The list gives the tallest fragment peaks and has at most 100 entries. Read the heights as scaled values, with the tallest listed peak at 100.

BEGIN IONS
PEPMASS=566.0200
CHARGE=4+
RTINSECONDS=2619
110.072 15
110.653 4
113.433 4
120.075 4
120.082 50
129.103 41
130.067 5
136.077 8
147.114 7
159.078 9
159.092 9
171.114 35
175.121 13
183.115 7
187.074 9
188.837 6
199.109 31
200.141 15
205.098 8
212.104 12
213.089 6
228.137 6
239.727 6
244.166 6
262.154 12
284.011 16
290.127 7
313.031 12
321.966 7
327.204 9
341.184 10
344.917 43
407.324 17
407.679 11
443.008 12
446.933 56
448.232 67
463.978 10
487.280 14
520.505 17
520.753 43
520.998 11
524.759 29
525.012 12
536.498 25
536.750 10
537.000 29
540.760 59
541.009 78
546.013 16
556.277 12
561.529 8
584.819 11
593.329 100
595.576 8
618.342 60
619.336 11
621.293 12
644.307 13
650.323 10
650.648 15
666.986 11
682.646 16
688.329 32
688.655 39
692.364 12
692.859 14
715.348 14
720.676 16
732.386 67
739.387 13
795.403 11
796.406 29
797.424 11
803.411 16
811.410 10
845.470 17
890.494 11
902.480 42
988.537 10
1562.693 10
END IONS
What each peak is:
- 175.121: y1 +R
- 262.154: y2 +S
- 448.232: y3 +W
- 618.342: y5 +GL
- 732.386: y6 +N
- 845.470: y7 +L
- 487.280: y8²⁺ +K
- 593.329: y10²⁺ +PD
- 621.293: y15³⁺
- 688.329: y17³⁺ +NS
- 720.676: y18³⁺ +P
- 540.760: y18⁴⁺
- 199.109: b2 +TP
- 407.679: b7²⁺
- 715.348: y6-NH3
- 584.819: y10-NH3²⁺
- 171.114: a2
- 341.184: int PDK
- 110.072: immonium H
- 136.077: immonium Y
- 159.092: immonium W
- 541.009: y18⁴⁺ M+1
Best match: TPNSYNHM(+15.99)DPDKLNGLWSR (firm, 99%)
Monoisotopic mass: 2260.0331 Da
Precursor error: +7.9 ppm
Species: Homo sapiens

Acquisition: Taxonomy: Homo sapiens. Fragmentation used: HCD.